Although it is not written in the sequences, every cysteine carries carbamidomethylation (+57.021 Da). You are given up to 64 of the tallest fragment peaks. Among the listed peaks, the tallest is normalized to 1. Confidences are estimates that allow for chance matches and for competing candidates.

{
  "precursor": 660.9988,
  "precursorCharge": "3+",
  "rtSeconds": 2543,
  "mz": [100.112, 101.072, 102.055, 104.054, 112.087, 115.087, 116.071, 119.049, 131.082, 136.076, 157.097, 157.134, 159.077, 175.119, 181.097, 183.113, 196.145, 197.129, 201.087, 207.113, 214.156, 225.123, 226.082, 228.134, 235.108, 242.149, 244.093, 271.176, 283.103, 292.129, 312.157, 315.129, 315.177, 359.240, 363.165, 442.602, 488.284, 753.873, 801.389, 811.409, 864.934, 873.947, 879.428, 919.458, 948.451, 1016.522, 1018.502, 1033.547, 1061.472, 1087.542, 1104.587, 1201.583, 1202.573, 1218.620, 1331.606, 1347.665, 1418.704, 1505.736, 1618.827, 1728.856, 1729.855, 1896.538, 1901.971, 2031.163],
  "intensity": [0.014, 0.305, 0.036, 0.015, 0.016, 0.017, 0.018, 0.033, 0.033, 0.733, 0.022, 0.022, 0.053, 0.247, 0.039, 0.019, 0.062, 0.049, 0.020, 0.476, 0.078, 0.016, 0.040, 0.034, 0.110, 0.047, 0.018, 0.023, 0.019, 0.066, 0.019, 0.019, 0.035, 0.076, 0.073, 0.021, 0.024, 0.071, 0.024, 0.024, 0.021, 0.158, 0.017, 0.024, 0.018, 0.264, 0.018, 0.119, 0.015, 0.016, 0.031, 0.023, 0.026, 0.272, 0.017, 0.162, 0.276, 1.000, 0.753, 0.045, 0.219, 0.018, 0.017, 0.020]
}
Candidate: AYQLSAENAPYREEALR
Est. probability: 99%
Close rivals: -
Molecular formula: C86H133N25O29
Theoretical neutral mass: 1979.9701 Da
Error: +2.3 ppm
Share of listed intensity explained: 89%
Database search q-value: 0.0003
Source protein: Uncharacterized protein (HMPREF9195_00637, A0AA87NS27)
Measured neutral mass: 1979.975 Da
Stretches of unproven order: A1-Y2, P10-E13, A15-L16
Explained peaks: 101.07 Q immonium, 102.06 E immonium, 112.09 R-NH3 immonium, 131.08 int. SA-CO, 136.08 Y immonium, 159.08 int. SA, 175.12 y1+, 201.09 int. AE, 207.11 a2+, 214.16 int. QL-CO, 226.08 int. EN-H2O, 235.11 b2+, 242.15 int. QL, 244.09 int. EN, 271.18 y2-NH3+, 292.13 int. YQ, 315.13 int. AEN, 359.24 y3+, 363.17 b3+, 488.28 y4+, 801.39 y14-NH3++, 864.93 y15-H2O++, 873.95 y15++, 919.46 y7-NH3+, 948.45 b9+, 1016.52 y8-NH3+, 1033.55 y8+, 1087.54 y9-NH3+, 1104.59 y9+, 1201.58 y10-NH3+, 1218.62 y10+, 1347.67 y11+, 1418.70 y12+, 1505.74 y13+, 1618.83 y14+, 1728.86 y15-H2O+, 1729.86 y15-NH3+

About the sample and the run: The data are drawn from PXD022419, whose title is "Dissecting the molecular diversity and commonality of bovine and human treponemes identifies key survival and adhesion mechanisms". Sample conditions: material: cell pellet. The protease here was trypsin. The data come from Q Exactive.